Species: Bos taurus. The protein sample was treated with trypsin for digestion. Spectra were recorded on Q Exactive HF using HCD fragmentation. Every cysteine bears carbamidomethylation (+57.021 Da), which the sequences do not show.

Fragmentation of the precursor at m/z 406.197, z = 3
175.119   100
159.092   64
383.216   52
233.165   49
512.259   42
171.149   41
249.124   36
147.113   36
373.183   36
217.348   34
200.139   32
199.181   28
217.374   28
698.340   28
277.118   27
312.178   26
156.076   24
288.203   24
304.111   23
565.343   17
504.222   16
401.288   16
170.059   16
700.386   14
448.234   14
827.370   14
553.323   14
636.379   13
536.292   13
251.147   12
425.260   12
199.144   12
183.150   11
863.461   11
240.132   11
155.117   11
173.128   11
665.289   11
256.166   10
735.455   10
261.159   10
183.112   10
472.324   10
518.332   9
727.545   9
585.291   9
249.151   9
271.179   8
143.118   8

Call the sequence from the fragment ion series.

The precursor's neutral mass is 1215.569 Da, given m/z 406.197 and charge 3+.

y ladder as read from the C-terminus, with water plus a proton (19.018) as the base:
y1 175.119: +156.101 = R
y2 312.178: +137.059 = H
y3 383.216: +71.038 = A
y4 512.259: +129.043 = E
y5 698.340: +186.081 = W
y6 827.370: +129.030 = E
From the final y ion to the whole peptide (MH+): 389.21 = a gap, not read here

So far the sequence reads <389.21>EWEAHR, with masses in place of the unread parts.

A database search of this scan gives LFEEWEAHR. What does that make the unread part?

- LFE: calculated 389.195, observed 389.21
Peptide mass: 1215.567 Da (calculated).

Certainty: very strong
Peak annotations: y1 175.119 | y2 312.178 | y3 383.216 | y4 512.259 | y5 698.340 | y6 827.370 | b2 261.159 | a2 233.165 | immonium W 159.092